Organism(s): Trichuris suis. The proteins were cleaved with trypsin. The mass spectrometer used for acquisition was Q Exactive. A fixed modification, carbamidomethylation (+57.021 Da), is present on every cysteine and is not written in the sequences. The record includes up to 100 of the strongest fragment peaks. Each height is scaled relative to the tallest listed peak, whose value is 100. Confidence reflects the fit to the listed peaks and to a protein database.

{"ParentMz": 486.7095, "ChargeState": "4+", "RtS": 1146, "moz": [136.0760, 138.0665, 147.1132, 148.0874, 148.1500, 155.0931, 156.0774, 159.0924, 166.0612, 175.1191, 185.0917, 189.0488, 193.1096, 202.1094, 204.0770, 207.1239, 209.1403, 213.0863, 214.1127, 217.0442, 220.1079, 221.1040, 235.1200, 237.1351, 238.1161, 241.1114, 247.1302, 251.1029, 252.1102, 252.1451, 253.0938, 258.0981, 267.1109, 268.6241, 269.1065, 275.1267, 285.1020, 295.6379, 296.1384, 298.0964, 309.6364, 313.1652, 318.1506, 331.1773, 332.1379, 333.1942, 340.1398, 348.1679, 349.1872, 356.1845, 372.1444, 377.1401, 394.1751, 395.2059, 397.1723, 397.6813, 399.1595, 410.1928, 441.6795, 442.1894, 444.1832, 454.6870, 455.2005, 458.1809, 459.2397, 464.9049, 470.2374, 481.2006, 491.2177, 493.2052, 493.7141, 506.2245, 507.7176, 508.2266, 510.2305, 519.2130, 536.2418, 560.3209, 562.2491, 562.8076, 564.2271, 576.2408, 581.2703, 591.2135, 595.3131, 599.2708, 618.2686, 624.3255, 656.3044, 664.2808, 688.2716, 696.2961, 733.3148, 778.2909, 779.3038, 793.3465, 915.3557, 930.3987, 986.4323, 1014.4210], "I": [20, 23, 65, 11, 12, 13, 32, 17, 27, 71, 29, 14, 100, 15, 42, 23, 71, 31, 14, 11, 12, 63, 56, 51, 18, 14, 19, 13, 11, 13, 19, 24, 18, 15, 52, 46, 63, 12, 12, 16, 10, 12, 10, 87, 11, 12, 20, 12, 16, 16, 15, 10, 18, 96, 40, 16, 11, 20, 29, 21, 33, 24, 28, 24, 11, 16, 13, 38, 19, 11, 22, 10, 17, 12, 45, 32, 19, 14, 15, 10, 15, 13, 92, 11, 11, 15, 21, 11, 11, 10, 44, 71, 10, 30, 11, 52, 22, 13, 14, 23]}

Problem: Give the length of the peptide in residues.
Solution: Peptide length = 16 residues.

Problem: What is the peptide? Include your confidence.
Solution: HVEDHCHVHPDADGYR (very strong, 99%)

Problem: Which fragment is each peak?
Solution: 136.0760 -> immonium Y, 175.1191 -> y1, 209.1403 -> a2, 237.1351 -> b2, 309.6364 -> b5++, 340.1398 -> y6-NH3++, 348.1679 -> b3-H2O, 395.2059 -> y3, 397.1723 -> y7++, 458.1809 -> b7++, 481.2006 -> b4, 493.2052 -> y4-NH3, 507.7176 -> b8++, 510.2305 -> y4, 576.2408 -> b9++, 581.2703 -> y5, 618.2686 -> b5, 696.2961 -> y6, 778.2909 -> b6, 793.3465 -> y7, 915.3557 -> b7, 930.3987 -> y8, 986.4323 -> a8, 1014.4210 -> b8

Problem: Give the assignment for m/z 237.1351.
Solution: What appears at m/z 237.1351 is b2, namely the first 2 residues (HV), charge 1+.

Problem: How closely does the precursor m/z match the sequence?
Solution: The computed m/z is 486.7105; the error is therefore -2.1 ppm.